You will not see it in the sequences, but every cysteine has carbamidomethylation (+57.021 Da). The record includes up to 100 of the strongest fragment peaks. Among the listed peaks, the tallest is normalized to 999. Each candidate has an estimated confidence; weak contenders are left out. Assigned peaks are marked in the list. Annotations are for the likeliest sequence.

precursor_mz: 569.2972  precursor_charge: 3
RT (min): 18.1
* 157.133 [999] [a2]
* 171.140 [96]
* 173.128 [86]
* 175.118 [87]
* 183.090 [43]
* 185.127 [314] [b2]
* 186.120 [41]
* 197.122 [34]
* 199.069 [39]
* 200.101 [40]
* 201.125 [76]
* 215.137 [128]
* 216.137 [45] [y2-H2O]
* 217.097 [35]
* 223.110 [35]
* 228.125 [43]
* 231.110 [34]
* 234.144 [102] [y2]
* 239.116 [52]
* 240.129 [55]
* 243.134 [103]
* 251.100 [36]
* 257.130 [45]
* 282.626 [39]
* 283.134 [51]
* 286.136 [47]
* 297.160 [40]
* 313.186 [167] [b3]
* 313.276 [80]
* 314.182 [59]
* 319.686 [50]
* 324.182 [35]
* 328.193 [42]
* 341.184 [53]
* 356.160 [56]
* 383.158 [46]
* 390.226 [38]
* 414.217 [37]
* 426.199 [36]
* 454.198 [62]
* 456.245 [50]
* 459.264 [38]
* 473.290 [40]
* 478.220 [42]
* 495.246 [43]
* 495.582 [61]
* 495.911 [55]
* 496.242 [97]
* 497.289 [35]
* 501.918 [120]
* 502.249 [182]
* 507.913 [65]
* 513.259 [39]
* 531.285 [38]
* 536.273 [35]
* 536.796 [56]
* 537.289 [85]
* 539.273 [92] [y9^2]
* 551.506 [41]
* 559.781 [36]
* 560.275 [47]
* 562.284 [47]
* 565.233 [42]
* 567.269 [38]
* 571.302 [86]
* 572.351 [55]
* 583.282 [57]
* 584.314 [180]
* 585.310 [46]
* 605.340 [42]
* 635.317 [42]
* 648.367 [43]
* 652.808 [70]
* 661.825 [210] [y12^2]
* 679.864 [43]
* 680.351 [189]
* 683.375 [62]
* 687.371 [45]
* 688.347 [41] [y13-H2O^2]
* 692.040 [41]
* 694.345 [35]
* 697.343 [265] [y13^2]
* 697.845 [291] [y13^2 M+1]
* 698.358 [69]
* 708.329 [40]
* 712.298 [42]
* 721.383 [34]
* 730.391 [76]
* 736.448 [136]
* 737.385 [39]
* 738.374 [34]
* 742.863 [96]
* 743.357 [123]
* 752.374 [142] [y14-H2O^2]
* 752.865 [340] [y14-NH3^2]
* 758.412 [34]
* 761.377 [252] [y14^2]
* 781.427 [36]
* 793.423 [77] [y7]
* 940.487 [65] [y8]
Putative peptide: AIQAGTSHFLGQNFSK
How sure: strong
Theoretical neutral mass: 1704.8584 Da | Bonds covered: 7 of 15 | Precursor neutral mass: 1704.870 Da

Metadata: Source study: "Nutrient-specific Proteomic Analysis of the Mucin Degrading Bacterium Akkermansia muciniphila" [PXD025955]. Sample organism: Akkermansia muciniphila ATCC BAA-835. The study builds a proteomic database of the mucin-degrading gut bacterium Akkermansia muciniphila ATCC BAA-835 grown in different nutrient conditions, from defined to complex media. Whole-cell proteomes were compared across growth media to describe energy metabolism, fermentation and mucin-degrading enzymes. Experimental condition: strain: ATCC BAA-835; material: whole cells. Protease: trypsin.